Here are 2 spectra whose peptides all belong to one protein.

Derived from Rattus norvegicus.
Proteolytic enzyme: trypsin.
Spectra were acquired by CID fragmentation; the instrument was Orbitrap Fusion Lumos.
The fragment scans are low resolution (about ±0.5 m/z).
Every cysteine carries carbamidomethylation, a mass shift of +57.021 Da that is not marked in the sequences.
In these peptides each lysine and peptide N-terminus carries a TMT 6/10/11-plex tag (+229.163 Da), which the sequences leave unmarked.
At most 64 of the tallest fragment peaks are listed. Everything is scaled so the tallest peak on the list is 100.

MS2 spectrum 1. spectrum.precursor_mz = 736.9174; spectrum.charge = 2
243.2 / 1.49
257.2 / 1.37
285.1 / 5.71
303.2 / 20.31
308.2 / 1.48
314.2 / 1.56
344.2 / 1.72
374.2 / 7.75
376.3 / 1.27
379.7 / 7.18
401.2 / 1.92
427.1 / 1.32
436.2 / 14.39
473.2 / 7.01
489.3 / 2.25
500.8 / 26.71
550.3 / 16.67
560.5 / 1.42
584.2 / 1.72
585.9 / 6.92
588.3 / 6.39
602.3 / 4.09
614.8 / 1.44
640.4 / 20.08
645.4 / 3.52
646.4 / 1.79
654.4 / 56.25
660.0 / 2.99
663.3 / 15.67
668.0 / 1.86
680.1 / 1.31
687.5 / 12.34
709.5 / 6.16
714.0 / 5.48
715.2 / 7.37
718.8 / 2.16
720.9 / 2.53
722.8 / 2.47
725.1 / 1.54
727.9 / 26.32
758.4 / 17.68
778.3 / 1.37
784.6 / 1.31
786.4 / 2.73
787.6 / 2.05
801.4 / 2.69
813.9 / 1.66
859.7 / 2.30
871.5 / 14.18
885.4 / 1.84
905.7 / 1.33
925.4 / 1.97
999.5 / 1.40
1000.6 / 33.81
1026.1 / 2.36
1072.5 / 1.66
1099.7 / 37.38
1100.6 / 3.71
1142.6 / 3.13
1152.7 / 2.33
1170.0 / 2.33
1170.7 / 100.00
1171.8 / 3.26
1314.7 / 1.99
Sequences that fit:
1) TGTVVALEVAHF | 0.99
Interpreted peaks: y2-18 285.1; y2 or a1 303.2; y3 374.2; y4 473.2; b3 489.3; b4 588.3; y5 602.3; b11^2 654.4; b5 687.5; p-18^2 727.9; b6 758.4; y7 786.4; b7 871.5; b8 1000.6; b9 1099.7; b9 13C 1100.6; b10-18 1152.7; b10 1170.7; b10 13C 1171.8

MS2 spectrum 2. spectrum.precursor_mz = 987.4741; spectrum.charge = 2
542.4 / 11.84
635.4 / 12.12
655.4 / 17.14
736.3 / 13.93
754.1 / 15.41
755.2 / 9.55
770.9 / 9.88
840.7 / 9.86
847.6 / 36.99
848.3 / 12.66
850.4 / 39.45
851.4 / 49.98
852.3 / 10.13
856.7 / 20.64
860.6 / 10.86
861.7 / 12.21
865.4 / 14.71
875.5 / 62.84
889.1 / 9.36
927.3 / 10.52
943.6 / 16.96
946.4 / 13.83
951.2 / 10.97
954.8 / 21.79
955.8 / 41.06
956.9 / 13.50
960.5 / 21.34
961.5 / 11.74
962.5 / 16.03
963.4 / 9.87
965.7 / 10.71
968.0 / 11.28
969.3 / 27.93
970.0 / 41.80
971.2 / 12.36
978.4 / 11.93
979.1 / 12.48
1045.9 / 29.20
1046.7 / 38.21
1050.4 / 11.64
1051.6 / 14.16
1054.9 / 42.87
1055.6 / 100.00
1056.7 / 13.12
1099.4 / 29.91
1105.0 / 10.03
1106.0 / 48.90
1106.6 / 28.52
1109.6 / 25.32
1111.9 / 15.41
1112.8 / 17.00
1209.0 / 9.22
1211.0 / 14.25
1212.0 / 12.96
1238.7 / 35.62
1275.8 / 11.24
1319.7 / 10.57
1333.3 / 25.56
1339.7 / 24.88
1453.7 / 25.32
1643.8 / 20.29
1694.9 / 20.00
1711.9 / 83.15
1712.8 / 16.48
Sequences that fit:
1) TPNLGYSFETNSGNPF | 0.99
Interpreted peaks: b3 542.4; y6 635.4; b4 655.4; y7 736.3; a6 847.6; y8 865.4; b6 875.5; b7 962.5; b7 13C 963.4; p-18^2 978.4; y10 1099.4; b8 1109.6; b9 1238.7; y12 1319.7; b10 1339.7; b11 1453.7; y15 1643.8; b14-17 1694.9; b14 1711.9; b14 13C 1712.8

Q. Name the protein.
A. Xanthine dehydrogenase/oxidase (Xdh, P22985).

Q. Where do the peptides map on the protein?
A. TGTVVALEVAHF (853-864), TPNLGYSFETNSGNPF (1135-1150).

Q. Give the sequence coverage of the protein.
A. 2%, that is 28 of 1331 residues.